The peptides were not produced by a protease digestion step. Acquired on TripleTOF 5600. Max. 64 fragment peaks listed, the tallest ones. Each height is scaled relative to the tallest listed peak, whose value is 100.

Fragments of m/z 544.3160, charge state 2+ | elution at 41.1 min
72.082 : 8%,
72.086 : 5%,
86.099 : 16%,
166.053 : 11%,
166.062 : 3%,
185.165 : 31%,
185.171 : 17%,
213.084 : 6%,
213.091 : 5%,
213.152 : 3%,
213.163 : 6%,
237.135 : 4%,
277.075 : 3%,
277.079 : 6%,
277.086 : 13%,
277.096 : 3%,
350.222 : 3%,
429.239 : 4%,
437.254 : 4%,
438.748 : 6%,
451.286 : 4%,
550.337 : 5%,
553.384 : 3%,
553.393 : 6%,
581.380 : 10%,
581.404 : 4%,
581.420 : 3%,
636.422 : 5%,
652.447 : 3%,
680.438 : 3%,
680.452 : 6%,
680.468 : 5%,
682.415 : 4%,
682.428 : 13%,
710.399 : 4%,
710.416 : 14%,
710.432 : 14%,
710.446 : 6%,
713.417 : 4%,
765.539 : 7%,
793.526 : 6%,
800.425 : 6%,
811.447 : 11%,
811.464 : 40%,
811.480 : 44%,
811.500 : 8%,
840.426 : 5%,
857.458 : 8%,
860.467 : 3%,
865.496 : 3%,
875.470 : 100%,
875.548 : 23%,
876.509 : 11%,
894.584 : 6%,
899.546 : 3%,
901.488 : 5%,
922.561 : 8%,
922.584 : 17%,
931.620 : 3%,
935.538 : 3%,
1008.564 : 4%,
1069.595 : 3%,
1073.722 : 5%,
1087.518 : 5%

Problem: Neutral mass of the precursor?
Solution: 1086.617 Da = 2 × (m/z − 1.00728).

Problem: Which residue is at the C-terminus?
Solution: Methionine (M)

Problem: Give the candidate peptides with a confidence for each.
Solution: VIPRITIEM(ox), 90%

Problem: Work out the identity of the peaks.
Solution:
166.05 → y1 +M(ox)
875.47 → y7
213.16 → b2 +VI
680.45 → b6
793.53 → b7 +I
922.56 → b8 +E
277.09 → y2-H2O
811.46 → y7-CH4SO
857.46 → y7-H2O
429.24 → y7-H2O++
185.17 → a2
652.45 → a6
765.54 → a7
894.58 → a8
581.38 → int PRITI
710.42 → int PRITIE
72.08 → V immonium
86.10 → L/I immonium

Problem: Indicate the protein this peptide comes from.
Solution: DNA topoisomerase 2-alpha (TOP2A, P11388), residues 1219 to 1227.

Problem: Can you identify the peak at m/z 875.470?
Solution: m/z 875.470 is y7: the last 7 residues (PRITIEM), charge 1+.